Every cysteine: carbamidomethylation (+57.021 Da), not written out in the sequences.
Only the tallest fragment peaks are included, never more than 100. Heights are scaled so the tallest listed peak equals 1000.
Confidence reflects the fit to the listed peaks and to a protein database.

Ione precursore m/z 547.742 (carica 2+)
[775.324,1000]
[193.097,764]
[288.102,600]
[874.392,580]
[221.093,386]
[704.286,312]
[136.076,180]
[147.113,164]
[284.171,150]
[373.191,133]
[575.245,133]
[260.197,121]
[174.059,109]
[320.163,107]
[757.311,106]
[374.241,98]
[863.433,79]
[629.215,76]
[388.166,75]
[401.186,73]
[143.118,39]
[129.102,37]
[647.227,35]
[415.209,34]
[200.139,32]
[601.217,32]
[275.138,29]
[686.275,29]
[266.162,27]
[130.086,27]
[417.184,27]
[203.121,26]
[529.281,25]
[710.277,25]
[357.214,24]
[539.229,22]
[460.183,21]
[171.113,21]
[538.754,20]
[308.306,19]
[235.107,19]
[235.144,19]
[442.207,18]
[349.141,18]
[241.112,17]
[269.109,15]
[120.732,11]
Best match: GYVAECMHK [99%]
Elemental formula: C46H71N13O14S2; Monoisotopic mass: 1093.4685 Da; Explained intensity: 74%; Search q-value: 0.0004; Organism: Trichoplusia ni; Stretches of unproven order: G1-Y2
Assigned peaks:
129.102 y1-H2O
130.086 y1-NH3
136.076 immonium Y
143.118 VA-CO internal
147.113 y1
171.113 VA internal
193.097 a2
221.093 b2
241.112 MH-CO internal
266.162 y2-H2O
269.109 MH internal
284.171 y2
320.163 b3
373.191 b4-H2O
388.166 y6^2
415.209 y3
460.183 VAEC internal
539.229 prec-NH3^2
575.245 y4
686.275 y5-H2O
704.286 y5
757.311 y6-H2O
775.324 y6
874.392 y7

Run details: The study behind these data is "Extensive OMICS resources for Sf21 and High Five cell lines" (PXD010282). Organisms in this study: Spodoptera frugiperda and Trichoplusia ni. Sample conditions: strain: High Five; material: cells; extract: tryptic peptides, high pH reversed-phase prefractionated; method: MaxQuant Andromeda peak list, HCD FTMS. Enzyme used for proteolysis: trypsin. Fragment peaks have been charge-reduced to 1+ wherever their charge could be determined.